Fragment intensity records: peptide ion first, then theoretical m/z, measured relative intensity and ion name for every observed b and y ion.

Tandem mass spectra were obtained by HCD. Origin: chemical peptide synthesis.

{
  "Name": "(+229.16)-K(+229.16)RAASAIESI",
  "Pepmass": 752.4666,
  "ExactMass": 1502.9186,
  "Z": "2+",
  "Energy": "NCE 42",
  "mz": [132.1019, 219.1339, 486.8214, 522.3399, 578.8820, 587.4281, 643.4033, 686.9193, 917.5051, 972.6355, 1043.6726, 1285.7992],
  "intensity": [37, 52, 55, 100, 72, 14, 97, 29, 5, 14, 14, 6],
  "ion": ["y1", "y2", "b5++", "b6++", "b7++", "b1", "b8++", "b9++", "y9", "b5", "b6", "b8"]
}

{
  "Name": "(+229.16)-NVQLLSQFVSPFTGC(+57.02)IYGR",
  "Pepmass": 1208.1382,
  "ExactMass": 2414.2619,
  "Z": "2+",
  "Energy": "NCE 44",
  "mz": [175.1190, 232.1404, 344.2131, 395.2037, 443.2816, 508.2878, 571.3401, 668.3185, 684.4242, 725.3399, 797.5082, 826.3876, 884.5403, 1012.5989, 1070.5088, 1157.5408, 1159.6672, 1256.6093, 1403.6776, 1531.7362, 1618.7682, 1731.8523],
  "intensity": [13, 5, 100, 7, 54, 6, 90, 2, 36, 6, 15, 3, 8, 6, 10, 6, 3, 4, 2, 1, 3, 1],
  "ion": ["y1", "y2", "b1", "y3", "b2", "y4", "b3", "y5", "b4", "y6", "b5", "y7", "b6", "b7", "y9", "y10", "b8", "y11", "y12", "y13", "y14", "y15"]
}

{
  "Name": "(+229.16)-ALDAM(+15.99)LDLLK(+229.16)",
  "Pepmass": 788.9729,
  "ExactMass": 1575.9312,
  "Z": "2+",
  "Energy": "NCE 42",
  "mz": [301.2073, 376.2757, 414.2914, 489.3598, 529.3184, 600.3555, 602.4438, 717.4708, 747.3909, 830.5549, 975.5018, 1048.6274, 1088.5859],
  "intensity": [54, 67, 26, 29, 100, 31, 49, 16, 5, 12, 7, 1, 2],
  "ion": ["b1", "y1", "b2", "y2", "b3", "b4", "y3", "y4", "b5", "y5", "b7", "y7", "b8"]
}

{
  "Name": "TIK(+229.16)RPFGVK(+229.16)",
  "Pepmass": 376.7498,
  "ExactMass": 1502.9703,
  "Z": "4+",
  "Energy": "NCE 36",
  "mz": [364.7527, 376.2757, 430.6201, 466.7976, 468.3148, 475.3441, 486.8132, 515.3240, 532.3656],
  "intensity": [2, 100, 5, 1, 1, 1, 1, 11, 2],
  "ion": ["b4++", "y1", "y7+++", "y6++", "y8+++", "y2", "b6++", "b7++", "y3"]
}

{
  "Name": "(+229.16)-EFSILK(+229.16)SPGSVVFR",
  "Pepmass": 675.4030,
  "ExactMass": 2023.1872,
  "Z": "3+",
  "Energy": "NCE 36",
  "mz": [175.1190, 322.1874, 359.2128, 381.2189, 421.2558, 506.2812, 520.3242, 588.8733, 593.3132, 603.3638, 607.3562, 632.3893, 659.9059, 664.3777, 706.3973, 709.4264, 752.9424, 759.9639, 761.4304, 802.4766, 819.4814, 833.4981, 848.4625, 852.0108, 925.5450, 1205.7203],
  "intensity": [100, 9, 53, 2, 6, 18, 4, 34, 29, 12, 4, 26, 8, 10, 26, 4, 20, 2, 42, 12, 14, 7, 25, 6, 10, 3],
  "ion": ["y1", "y2", "b1", "y7++", "y3", "b2", "y4", "b6++", "b3", "y9++", "y5", "b7++", "y10++", "y6", "b4", "b9++", "b10++", "y12++", "y7", "b11++", "b5", "y13++", "y8", "b12++", "b13++", "y9"]
}

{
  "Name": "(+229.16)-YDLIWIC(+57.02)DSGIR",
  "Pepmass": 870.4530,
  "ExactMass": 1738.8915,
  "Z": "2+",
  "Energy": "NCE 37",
  "mz": [175.1190, 288.2030, 345.2245, 393.2336, 432.2565, 508.2605, 547.2834, 621.3445, 707.3141, 734.4286, 820.3982, 920.5079, 1006.4775, 1033.5920, 1119.5615, 1193.6227, 1232.6456, 1308.6495, 1347.6726, 1395.6816, 1452.7031, 1565.7871],
  "intensity": [35, 2, 4, 16, 100, 87, 6, 53, 10, 59, 13, 31, 34, 13, 15, 3, 34, 14, 16, 1, 5, 5],
  "ion": ["y1", "y2", "y3", "b1", "y4", "b2", "y5", "b3", "y6", "b4", "y7", "b5", "y8", "b6", "y9", "b7", "y10", "b8", "y11", "b9", "b10", "b11"]
}

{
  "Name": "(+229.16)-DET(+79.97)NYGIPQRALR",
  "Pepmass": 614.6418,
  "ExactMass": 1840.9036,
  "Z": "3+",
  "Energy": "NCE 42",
  "mz": [175.1190, 258.1743, 288.2030, 322.2036, 345.1971, 359.2401, 370.7299, 427.2720, 455.7827, 474.2397, 515.3412, 537.3143, 594.3358, 740.4526, 769.2967, 834.4032, 910.5581],
  "intensity": [100, 4, 7, 2, 39, 18, 47, 5, 11, 21, 2, 11, 13, 22, 4, 10, 2],
  "ion": ["y1", "y4++", "y2", "y5++", "b1", "y3", "y6++", "y7++", "y8++", "b2", "y4", "y9++", "y10++", "y6", "b4", "b12++", "y8"]
}

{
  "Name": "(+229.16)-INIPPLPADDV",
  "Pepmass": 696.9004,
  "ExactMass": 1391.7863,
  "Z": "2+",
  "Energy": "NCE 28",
  "mz": [118.0863, 233.1132, 343.2543, 348.1401, 419.1772, 457.2972, 516.2300, 570.3813, 667.4340, 823.4196, 877.5709, 1045.6608, 1160.6876],
  "intensity": [2, 3, 3, 4, 2, 7, 83, 63, 4, 29, 100, 3, 3],
  "ion": ["y1", "y2", "b1", "y3", "y4", "b2", "y5", "b3", "b4", "y8", "b6", "b8", "b9"]
}

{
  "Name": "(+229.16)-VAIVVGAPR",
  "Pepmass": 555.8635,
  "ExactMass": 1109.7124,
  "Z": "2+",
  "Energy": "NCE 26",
  "mz": [175.1190, 272.1717, 329.2386, 400.2303, 400.2757, 499.2987, 513.3598, 598.3671, 612.4282, 711.4512, 768.5181, 782.4883, 839.5552],
  "intensity": [15, 13, 69, 8, 28, 16, 31, 24, 29, 33, 23, 100, 77],
  "ion": ["y1", "y2", "b1", "y4", "b2", "y5", "b3", "y6", "b4", "y7", "b6", "y8", "b7"]
}

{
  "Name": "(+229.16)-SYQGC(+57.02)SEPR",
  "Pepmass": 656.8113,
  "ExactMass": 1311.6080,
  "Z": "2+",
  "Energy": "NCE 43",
  "mz": [175.1190, 272.1717, 317.2022, 480.2656, 608.3242, 665.3456, 705.2985, 825.3763, 833.3571, 912.4083, 996.4203, 1041.4509],
  "intensity": [34, 100, 14, 17, 16, 11, 8, 12, 3, 9, 8, 8],
  "ion": ["y1", "y2", "b1", "b2", "b3", "b4", "y6", "b5", "y7", "b6", "y8", "b7"]
}

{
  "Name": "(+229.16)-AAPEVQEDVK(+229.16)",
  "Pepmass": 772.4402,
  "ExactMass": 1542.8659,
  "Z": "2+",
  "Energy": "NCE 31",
  "mz": [301.2073, 372.2444, 376.2757, 469.2972, 475.3441, 586.8217, 590.3711, 598.3398, 622.3402, 697.4082, 719.4137, 825.4668, 847.4723, 946.5406, 954.5094, 1069.5364, 1075.5833, 1168.6047, 1172.6360, 1243.6731],
  "intensity": [40, 100, 30, 2, 83, 13, 17, 19, 12, 14, 11, 10, 18, 16, 9, 57, 4, 11, 80, 23],
  "ion": ["b1", "b2", "y1", "b3", "y2", "y8++", "y3", "b4", "y9++", "b5", "y4", "b6", "y5", "y6", "b7", "b8", "y7", "b9", "y8", "y9"]
}